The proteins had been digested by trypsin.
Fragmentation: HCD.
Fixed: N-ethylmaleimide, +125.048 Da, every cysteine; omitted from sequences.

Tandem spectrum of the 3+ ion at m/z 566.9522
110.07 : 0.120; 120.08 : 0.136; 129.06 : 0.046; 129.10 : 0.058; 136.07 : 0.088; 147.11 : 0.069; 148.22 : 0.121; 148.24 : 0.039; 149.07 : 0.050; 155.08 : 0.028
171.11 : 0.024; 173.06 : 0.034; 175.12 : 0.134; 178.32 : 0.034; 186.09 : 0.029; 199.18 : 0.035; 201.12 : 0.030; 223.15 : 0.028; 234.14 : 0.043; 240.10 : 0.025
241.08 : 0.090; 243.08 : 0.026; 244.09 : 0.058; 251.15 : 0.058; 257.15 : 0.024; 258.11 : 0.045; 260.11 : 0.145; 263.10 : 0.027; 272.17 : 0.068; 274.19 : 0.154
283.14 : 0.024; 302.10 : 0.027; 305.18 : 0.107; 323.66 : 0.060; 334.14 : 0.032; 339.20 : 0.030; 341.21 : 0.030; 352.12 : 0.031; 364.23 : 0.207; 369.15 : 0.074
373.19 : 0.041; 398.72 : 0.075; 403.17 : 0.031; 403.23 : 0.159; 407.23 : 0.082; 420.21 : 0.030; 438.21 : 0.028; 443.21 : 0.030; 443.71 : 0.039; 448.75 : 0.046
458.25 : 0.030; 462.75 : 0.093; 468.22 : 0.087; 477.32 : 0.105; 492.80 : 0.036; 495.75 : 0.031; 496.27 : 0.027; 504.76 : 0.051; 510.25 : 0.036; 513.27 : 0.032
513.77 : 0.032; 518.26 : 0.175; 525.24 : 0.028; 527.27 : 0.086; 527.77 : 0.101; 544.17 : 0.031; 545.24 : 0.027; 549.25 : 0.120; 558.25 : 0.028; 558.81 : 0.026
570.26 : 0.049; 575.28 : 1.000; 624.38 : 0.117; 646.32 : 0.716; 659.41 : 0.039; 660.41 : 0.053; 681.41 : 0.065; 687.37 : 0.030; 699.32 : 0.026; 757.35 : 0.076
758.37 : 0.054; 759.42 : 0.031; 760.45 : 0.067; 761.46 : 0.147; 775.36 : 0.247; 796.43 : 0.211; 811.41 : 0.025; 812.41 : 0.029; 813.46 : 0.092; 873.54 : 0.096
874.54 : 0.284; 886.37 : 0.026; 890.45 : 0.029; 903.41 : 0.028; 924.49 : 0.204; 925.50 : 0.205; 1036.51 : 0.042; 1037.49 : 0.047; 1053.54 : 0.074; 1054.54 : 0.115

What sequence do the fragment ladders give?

The 3+ precursor ion, m/z 566.9522, has neutral mass 1697.835 Da.

The y ladder begins at 19.018 (water plus a proton) and is read from the C-terminus:
y1 175.12: +156.10 = R
y2 274.19: +99.07 = V
y3 403.23: +129.04 = E
y4 518.26: +115.03 = D
y5 575.28: +57.02 = G
y6 646.32: +71.04 = A
y7 775.36: +129.04 = E
y8 903.41: +128.05 = Q
From the last y ion to the whole peptide (MH+): 795.43 = a gap of unknown composition

b series read N-terminus first; origin at a proton (1.007):
b 364.23: +363.22 = a gap of unknown composition
b 477.32: +113.09 = L/I
b 624.38: +147.06 = F
b 681.41: +57.03 = G
b 796.43: +115.02 = D
b 924.49: +128.06 = Q
b 1053.54: +129.05 = E

The steps fix <363.22>LFGDQEAGDEVR, where a mass stands for residues that they leave open. Leu and Ile weigh the same, so both are written L.

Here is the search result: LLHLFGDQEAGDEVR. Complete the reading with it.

363.22: LLH, 363.227 by calculation
Calculated mass 1697.837 Da; observed 1697.835 Da.

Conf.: very high, 99%
Interpreted peaks: 110.07 (imm H); 120.08 (imm F); 129.06 (int. AG); 173.06 (int. GD); 175.12 (y1); 199.18 (a2); 223.15 (int. LH-CO); 240.10 (int. QE-H2O); 244.09 (int. DQ); 251.15 (int. LH); 258.11 (int. QE); 274.19 (y2); 302.10 (int. GDE); 323.66 (y6++); 364.23 (b3); 398.72 (b7++); 403.23 (y3); 443.21 (y8-H2O++); 462.75 (b8++); 477.32 (b4); 518.26 (y4); 527.27 (b9++); 527.77 (b9++ iso1); 558.25 (y5-NH3); 575.28 (y5); 624.38 (b5); 646.32 (y6); 681.41 (b6); 757.35 (y7-H2O); 775.36 (y7); 796.43 (b7); 903.41 (y8); 924.49 (b8); 925.50 (b8 iso1); 1036.51 (b9-NH3); 1053.54 (b9)